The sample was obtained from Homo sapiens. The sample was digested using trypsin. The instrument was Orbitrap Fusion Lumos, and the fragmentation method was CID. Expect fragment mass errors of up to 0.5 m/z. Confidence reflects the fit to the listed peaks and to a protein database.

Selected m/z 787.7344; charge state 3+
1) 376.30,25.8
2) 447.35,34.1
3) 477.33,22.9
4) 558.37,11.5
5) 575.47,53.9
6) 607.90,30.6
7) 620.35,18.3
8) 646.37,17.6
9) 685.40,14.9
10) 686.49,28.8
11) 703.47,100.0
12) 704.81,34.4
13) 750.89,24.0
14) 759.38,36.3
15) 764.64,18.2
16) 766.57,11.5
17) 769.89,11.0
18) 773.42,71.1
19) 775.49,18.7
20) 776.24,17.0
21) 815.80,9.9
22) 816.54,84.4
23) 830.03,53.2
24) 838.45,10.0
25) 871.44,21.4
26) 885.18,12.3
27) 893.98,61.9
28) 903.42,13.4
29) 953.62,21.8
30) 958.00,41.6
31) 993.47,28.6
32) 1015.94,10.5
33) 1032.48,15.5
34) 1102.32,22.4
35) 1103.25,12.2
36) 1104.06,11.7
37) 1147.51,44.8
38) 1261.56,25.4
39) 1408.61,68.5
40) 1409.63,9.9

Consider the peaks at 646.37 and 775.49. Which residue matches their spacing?
Gap 129.12: glutamate (E), residue mass 129.04.

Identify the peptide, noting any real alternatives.
[+229.1629]-TWEEQEDNFHLQQAK[+229.1629]
Estimated confidence: 0.99

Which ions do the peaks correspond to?
y1+ at 376.30; y2+ at 447.35; y3+ at 575.47; y4+ at 703.47; y5+ at 816.54; y6+ at 953.62; y6++ at 477.33; y8++ at 607.90; y14++ at 1015.94; b3+ at 646.37; b4+ at 775.49; b5+ at 903.42; b6+ at 1032.48; b7+ at 1147.51; b8+ at 1261.56; b9+ at 1408.61; b9++ at 704.81; b10++ at 773.42; b11++ at 830.03; b12++ at 893.98; b13++ at 958.00; b14++ at 993.47; y3-NH3+ at 558.37; y4-H2O+ at 685.40; y4-NH3+ at 686.49; b12-H2O++ at 885.18; b9+ 13C at 1409.63

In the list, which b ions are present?
b3, b4, b5, b6, b7, b8, b9, b10, b11, b12, b13 and b14.

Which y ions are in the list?
y1, y2, y3, y4, y5, y6, y8 and y14.